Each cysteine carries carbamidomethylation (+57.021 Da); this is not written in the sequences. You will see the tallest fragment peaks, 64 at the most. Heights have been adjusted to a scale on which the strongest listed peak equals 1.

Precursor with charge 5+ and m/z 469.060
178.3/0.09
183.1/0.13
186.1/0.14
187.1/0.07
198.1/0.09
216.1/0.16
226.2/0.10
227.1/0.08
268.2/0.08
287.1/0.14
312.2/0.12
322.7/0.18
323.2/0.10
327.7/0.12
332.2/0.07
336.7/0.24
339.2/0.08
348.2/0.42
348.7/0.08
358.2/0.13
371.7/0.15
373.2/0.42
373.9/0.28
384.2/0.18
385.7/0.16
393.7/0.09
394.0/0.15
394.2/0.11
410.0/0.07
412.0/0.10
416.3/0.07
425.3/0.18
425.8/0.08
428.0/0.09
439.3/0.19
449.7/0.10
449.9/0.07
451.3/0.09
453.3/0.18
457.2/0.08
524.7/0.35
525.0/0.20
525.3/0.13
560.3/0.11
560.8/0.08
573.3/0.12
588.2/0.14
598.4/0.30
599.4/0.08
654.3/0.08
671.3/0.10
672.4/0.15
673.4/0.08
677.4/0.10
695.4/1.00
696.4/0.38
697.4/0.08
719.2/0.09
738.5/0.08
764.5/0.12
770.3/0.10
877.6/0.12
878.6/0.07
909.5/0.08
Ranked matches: not identified

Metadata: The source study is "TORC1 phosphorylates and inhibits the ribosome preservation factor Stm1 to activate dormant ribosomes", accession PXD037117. Species in the dataset: Saccharomyces cerevisiae and Homo sapiens. Sample conditions: extract: phosphopeptides (Fe(III)-IMAC enrichment). Spectrometer: Orbitrap Fusion Lumos. Fragment m/z values are accurate only to about 0.5.